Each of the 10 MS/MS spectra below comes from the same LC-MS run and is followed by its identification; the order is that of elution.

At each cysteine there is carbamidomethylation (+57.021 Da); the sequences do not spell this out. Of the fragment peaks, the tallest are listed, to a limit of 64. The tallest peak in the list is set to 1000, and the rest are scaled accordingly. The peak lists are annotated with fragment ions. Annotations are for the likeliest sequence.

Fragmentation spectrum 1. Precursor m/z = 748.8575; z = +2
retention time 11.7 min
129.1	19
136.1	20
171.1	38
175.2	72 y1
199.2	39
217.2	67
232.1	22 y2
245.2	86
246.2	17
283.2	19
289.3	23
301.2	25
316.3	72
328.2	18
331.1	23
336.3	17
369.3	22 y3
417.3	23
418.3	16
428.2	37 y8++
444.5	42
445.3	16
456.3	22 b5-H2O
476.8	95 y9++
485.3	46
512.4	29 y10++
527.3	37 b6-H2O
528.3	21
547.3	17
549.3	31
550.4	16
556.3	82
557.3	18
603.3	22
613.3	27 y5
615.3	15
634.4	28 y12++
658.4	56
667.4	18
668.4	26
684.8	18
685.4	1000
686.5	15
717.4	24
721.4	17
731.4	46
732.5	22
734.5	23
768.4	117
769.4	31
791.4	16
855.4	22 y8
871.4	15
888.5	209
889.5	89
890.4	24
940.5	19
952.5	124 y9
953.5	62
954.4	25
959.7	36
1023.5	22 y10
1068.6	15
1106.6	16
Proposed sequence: AGTPFAPGANPM(+15.99)HGR
Match confidence: strong, 90%
Precursor error: +0.9 ppm
Observed mass: 1495.700 Da

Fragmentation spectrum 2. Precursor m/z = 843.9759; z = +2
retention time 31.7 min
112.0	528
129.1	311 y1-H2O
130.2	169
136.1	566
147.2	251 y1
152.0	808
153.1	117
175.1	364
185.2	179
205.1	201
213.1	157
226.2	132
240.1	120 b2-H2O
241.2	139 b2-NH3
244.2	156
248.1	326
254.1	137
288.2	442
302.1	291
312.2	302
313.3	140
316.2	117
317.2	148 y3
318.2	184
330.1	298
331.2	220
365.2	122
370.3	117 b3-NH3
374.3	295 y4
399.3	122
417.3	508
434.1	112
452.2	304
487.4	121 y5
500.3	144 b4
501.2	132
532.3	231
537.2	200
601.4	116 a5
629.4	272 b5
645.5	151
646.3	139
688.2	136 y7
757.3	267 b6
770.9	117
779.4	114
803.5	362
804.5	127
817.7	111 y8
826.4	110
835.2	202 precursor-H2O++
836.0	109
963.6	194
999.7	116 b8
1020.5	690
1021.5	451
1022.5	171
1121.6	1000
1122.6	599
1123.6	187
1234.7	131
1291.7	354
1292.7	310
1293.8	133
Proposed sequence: TRELEKLENSLGGIK
Match confidence: strong, 90%
Precursor error: +3.6 ppm
Observed mass: 1685.937 Da

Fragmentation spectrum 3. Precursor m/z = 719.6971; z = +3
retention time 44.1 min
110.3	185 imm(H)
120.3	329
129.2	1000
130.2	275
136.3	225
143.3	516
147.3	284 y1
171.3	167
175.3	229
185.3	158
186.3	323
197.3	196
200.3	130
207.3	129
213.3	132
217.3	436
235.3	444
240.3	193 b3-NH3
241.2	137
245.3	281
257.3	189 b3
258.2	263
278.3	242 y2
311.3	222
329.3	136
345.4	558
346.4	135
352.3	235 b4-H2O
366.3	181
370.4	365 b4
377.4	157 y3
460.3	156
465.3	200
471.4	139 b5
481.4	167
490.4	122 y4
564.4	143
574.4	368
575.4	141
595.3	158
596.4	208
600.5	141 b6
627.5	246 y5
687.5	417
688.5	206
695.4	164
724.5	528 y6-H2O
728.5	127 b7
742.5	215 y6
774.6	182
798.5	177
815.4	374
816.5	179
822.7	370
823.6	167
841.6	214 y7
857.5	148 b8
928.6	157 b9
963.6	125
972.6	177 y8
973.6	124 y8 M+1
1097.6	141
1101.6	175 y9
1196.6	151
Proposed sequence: AGKITEQEAQEMVDHLVMK
Match confidence: very strong, 99%
Precursor error: +4.1 ppm
Observed mass: 2156.069 Da

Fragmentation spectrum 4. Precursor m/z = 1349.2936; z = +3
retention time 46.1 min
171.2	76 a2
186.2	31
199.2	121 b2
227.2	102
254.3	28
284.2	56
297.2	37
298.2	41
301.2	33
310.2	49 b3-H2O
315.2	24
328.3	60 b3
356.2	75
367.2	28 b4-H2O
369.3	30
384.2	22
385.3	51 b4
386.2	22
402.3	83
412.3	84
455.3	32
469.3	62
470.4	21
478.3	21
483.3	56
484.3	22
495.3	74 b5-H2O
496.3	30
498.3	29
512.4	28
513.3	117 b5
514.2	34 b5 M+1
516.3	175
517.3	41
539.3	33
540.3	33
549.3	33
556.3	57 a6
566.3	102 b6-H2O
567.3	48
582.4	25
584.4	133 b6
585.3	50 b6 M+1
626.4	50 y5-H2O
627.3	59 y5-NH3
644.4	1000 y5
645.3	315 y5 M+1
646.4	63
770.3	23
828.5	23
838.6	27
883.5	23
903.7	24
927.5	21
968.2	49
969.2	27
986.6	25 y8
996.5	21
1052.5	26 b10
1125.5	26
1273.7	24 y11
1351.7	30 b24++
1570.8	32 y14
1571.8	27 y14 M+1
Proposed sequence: TPEGQAPEEIIMDQHEEIEAVEPEASAEQVDPRDEK
Match confidence: strong, 90%
Precursor error: +5.1 ppm
Observed mass: 4044.859 Da

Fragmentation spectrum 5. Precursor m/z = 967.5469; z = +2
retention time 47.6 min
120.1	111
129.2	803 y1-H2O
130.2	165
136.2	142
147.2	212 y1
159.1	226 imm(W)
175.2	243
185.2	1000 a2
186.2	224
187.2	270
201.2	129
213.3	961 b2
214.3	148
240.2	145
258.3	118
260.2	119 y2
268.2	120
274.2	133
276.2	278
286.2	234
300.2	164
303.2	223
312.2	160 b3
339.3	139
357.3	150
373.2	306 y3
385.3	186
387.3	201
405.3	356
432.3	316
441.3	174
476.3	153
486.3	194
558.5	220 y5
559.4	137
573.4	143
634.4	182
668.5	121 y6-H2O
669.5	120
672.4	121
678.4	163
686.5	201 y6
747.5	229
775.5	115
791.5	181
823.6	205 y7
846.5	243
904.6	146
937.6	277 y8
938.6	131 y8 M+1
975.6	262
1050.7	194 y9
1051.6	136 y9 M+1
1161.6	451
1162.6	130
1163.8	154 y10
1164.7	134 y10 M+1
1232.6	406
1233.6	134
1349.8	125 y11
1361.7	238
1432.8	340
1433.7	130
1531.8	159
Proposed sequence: VIVSGEWLLNHQGQLIK
Match confidence: very strong, 99%
Precursor error: +0.4 ppm
Observed mass: 1933.079 Da

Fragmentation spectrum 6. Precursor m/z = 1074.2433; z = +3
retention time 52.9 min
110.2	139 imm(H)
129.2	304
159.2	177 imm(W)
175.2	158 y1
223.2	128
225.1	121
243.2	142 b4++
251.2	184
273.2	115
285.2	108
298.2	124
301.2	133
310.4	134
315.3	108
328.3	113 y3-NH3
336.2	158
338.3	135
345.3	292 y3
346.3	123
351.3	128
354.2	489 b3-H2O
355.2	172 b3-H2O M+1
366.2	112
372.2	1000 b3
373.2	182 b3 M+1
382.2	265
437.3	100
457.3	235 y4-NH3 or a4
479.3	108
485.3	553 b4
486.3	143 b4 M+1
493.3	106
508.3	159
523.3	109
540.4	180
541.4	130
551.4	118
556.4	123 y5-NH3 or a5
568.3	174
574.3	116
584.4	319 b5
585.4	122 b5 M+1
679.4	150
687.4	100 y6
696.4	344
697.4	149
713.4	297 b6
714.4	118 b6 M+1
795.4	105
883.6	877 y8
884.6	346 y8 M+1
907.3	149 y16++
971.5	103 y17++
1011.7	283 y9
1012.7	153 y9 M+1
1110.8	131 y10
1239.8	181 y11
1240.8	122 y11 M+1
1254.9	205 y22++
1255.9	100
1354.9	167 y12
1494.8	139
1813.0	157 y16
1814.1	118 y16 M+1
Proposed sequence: FSHLVEPGLNWKPTFIDEVKPVNVEAVR
Match confidence: very strong, 99%
Precursor error: +0.0 ppm
Observed mass: 3219.708 Da

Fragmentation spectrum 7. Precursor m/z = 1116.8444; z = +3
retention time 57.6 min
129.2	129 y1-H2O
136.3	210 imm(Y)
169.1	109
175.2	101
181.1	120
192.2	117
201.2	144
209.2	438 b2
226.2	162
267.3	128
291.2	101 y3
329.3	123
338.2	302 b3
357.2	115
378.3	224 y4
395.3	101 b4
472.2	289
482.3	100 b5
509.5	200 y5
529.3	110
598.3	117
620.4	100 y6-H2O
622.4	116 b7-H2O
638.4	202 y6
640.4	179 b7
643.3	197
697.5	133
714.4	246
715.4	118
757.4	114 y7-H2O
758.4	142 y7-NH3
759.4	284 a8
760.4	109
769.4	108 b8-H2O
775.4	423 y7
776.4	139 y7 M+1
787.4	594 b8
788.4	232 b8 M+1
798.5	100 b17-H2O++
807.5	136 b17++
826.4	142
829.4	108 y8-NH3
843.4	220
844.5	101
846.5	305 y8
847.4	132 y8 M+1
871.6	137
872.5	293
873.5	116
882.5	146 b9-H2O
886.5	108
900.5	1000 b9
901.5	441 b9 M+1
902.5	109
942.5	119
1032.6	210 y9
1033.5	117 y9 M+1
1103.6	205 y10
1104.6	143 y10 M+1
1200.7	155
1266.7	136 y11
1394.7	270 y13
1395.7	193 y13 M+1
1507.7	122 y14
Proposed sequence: AHEGSTGFIPAGMDGNAEVIGAYAWAHEMSSGK
Match confidence: very strong, 99%
Precursor error: +4.1 ppm
Observed mass: 3347.511 Da

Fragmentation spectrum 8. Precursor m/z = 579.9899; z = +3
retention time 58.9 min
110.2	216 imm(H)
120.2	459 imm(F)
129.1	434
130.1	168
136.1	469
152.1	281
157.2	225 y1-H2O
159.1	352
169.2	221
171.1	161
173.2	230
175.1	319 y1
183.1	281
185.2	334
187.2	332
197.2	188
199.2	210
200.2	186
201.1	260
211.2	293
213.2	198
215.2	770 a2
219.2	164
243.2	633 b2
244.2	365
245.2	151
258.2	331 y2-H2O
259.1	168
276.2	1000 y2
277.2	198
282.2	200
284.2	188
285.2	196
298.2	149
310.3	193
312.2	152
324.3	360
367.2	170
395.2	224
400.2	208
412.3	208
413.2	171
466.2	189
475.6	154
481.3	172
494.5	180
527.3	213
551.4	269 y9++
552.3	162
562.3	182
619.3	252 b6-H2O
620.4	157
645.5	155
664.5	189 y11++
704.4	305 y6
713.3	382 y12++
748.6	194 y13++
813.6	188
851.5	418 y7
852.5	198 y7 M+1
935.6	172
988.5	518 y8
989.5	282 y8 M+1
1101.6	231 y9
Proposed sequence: IEAPLLLHFAELDTR
Match confidence: very strong, 99%
Precursor error: +1.0 ppm
Observed mass: 1736.948 Da

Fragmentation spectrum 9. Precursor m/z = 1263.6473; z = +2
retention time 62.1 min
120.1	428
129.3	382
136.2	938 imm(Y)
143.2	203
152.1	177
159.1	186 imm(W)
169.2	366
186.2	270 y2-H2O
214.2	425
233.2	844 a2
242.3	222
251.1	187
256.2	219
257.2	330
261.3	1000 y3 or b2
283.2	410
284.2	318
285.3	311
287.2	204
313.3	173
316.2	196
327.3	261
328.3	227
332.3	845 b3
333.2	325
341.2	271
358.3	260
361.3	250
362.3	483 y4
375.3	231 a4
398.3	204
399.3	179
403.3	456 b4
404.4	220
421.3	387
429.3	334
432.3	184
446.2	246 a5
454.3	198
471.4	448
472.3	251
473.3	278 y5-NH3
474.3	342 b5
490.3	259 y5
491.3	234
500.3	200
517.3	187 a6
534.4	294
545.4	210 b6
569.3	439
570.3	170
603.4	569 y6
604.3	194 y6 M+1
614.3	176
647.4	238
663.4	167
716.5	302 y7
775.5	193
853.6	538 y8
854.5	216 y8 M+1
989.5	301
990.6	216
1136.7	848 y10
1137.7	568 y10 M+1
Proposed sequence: FIAAAANYPENIDPWHILQTGGK
Match confidence: very strong, 99%
Precursor error: +3.9 ppm
Observed mass: 2525.280 Da

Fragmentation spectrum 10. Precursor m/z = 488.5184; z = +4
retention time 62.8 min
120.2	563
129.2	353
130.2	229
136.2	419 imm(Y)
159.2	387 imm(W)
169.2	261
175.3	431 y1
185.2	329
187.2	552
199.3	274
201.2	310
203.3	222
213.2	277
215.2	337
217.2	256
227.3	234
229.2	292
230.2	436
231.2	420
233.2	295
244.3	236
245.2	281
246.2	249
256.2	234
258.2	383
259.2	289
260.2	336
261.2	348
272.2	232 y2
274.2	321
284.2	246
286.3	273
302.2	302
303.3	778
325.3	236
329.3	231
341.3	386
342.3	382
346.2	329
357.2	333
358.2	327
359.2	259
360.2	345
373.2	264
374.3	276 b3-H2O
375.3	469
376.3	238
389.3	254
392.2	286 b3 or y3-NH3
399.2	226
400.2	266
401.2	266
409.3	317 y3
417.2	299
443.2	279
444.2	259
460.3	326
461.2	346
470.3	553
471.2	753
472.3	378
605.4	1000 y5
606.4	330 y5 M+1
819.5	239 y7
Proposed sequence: LYDWVLDNITIPVHPR
Match confidence: strong, 90%
Precursor error: +4.2 ppm
Observed mass: 1950.044 Da

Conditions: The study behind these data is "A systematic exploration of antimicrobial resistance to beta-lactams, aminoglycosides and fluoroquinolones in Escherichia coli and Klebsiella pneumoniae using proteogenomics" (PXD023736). Organism of origin: Escherichia coli. Digestion protease: trypsin. The mass spectrometer used was Orbitrap Fusion Lumos, with HCD as the fragmentation method. Fragment masses are of low resolution, good to about 0.5 m/z.